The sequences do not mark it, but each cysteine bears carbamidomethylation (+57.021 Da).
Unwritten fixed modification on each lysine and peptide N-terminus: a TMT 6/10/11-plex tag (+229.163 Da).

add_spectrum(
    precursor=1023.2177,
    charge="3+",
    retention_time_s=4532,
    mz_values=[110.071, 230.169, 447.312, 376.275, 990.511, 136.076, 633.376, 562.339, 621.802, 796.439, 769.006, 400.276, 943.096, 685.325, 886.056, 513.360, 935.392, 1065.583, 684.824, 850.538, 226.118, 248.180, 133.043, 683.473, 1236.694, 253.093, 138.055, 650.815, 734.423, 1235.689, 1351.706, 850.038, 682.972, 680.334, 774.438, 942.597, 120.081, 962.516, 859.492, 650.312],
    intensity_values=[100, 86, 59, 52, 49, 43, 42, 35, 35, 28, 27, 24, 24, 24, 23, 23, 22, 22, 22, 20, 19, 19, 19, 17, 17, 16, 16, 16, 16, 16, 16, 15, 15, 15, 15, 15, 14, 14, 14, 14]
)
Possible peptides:
1) IVCSGLLQASSSNLISGSVMSIEEK (60%)
2) PAGSSSSEVPLSSDSRKMTAQEK with an M+1 precursor (10%)
Measured neutral mass: 3066.631 Da
Assigned peaks (top candidate): 230.169 -> whole tag; 376.275 -> y1; 133.043 -> immonium C(cam); 859.492 -> b6

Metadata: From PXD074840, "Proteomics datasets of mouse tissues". Sample species: Mus musculus. Enzyme used for proteolysis: trypsin. Precursors were fragmented using HCD; instrument: Orbitrap Exploris 240.